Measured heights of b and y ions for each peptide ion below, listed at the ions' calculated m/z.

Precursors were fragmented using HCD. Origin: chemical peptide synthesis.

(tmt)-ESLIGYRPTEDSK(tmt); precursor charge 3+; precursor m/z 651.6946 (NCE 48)
359.213 579 b1
376.276 240 y1
446.245 999 b2
453.243 10 y6(2+)
463.308 689 y2
524.803 30 b7(2+)
559.329 979 b3
578.335 190 y3
641.335 20 y9(2+)
672.413 310 b4
707.377 90 y4
729.434 390 b5
745.888 50 b11(2+)
797.936 20 y12(2+)
808.425 110 y5
892.498 90 b6
905.478 160 y6

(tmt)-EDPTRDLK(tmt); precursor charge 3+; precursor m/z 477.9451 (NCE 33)
359.213 20 b1
376.276 40 y1
472.238 20 b6(2+)
474.240 509 b2
479.798 999 y6(2+)
489.360 30 y2
537.311 10 y7(2+)
604.387 30 y3

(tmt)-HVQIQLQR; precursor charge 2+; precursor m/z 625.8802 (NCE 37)
175.119 759 y1
303.178 120 y2
354.224 200 b4(2+)
367.229 949 b1
416.262 120 y3
418.253 440 b5(2+)
466.298 529 b2
474.795 90 b6(2+)
538.824 40 b7(2+)
544.320 170 y4
594.356 729 b3
657.404 220 y5
707.440 460 b4
785.463 569 y6
835.499 519 b5
884.531 999 y7
948.583 220 b6
1076.641 240 b7

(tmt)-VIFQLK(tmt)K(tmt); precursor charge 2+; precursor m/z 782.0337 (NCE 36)
329.239 999 b1
376.276 509 y1
442.323 659 b2
589.391 320 b3
594.399 120 b6(2+)
617.918 310 y6(2+)
717.450 270 b4
733.534 390 y2
830.534 300 b5
846.618 250 y3
974.676 320 y4
1121.745 709 y5
1187.792 180 b6
1234.829 849 y6

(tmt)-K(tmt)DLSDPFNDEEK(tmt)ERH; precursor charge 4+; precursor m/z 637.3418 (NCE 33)
156.077 380 y1
294.218 48 b1(2+)
312.178 32 y2
351.731 380 b2(2+)
399.743 32 y4(2+)
408.273 63 b3(2+)
451.789 48 b4(2+)
464.264 32 y5(2+)
509.303 999 b5(2+)
528.785 222 y6(2+)
557.829 32 b6(2+)
631.363 79 b7(2+)
688.385 63 b8(2+)
716.855 16 y9(2+)
745.730 63 b13(3+)
745.898 143 b9(2+)
765.381 412 y10(2+)
810.419 16 b10(2+)
866.410 16 y12(2+)
922.952 32 y13(2+)
1017.598 48 b5

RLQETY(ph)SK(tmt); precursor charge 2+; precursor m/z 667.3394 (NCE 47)
270.192 859 b2
376.276 999 y1
398.251 629 b3
463.308 979 y2
527.294 959 b4
807.385 380 y4
958.403 310 b7

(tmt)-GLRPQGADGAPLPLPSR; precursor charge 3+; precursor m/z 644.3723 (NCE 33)
175.119 519 y1
262.151 40 y2
278.692 100 b3(2+)
285.174 60 y5(2+)
287.192 80 b1
327.218 50 b4(2+)
359.204 370 y3
391.248 60 b5(2+)
400.276 120 b2
419.758 40 b6(2+)
455.277 70 b7(2+)
472.288 30 y4
512.790 819 b8(2+)
541.301 260 b9(2+)
556.377 60 b3
569.341 799 y5
576.820 999 b10(2+)
625.346 380 b11(2+)
681.888 709 b12(2+)
730.415 50 b13(2+)
779.477 480 y7
781.488 120 b5
786.957 70 b14(2+)
878.999 100 b16(2+)
907.536 579 y9
1022.563 120 y10
1024.574 180 b8
1081.595 60 b9
1093.600 60 y11
1150.621 90 y12
1152.632 280 b10
1362.769 90 b12
1375.733 170 y14

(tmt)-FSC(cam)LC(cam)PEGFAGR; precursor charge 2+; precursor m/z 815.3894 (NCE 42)
175.119 659 y1
232.140 200 y2
303.178 160 y3
377.239 500 b1
450.246 60 y4
464.271 320 b2
507.267 999 y5
624.301 869 b3
636.310 50 y6
733.363 380 y7
737.385 480 b4
893.393 170 y8
897.416 480 b5
1006.477 90 y9
1123.511 50 b7
1166.508 70 y10
1180.533 50 b8
1253.540 130 y11

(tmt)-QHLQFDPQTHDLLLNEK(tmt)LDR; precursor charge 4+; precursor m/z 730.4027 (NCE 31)
120.081 29 Imm-F
175.119 128 y1
248.147 29 b2(2+)
304.690 43 b3(2+)
358.229 57 b1
368.719 228 b4(2+)
380.748 14 y4(2+)
442.253 43 b5(2+)
495.288 157 b2
499.766 414 b6(2+)
532.309 71 y11(3+)
558.832 29 y7(2+)
565.991 43 y12(3+)
608.372 143 b3
612.322 43 b8(2+)
615.374 29 y8(2+)
641.028 999 y14(3+)
662.846 29 b9(2+)
671.916 128 y9(2+)
679.371 43 y15(3+)
728.393 29 y16(3+)
729.430 171 y10(2+)
736.430 71 b4
788.889 43 b11(2+)
797.959 228 y11(2+)
808.774 43 y18(3+)
848.483 285 y12(2+)
854.461 43 y19(3+)
883.499 57 b5
912.512 43 y13(2+)
915.497 71 b19(3+)
958.515 14 b14(2+)
961.039 442 y14(2+)
998.526 657 b6
1015.536 14 b15(2+)
1018.552 100 y15(2+)
1092.087 71 y16(2+)
1156.116 29 y17(2+)
1212.658 14 y18(2+)
1223.637 29 b8

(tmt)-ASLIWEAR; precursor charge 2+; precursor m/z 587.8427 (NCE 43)
175.119 889 y1
246.156 889 y2
301.207 220 b1
375.199 70 y3
388.239 490 b2
501.323 999 b3
561.278 110 y4
614.407 909 b4
674.362 90 y5
787.446 50 y6
800.487 200 b5
874.478 130 y7
929.529 100 b6

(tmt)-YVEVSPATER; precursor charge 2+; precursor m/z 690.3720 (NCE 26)
175.119 999 y1
304.162 60 y2
393.234 759 b1
492.302 450 b2
573.299 220 y5
621.345 589 b3
660.331 430 y6
720.413 480 b4
759.400 500 y7
807.445 759 b5
888.442 509 y8
975.535 210 b7
987.511 849 y9
1076.583 130 b8
1205.625 609 b9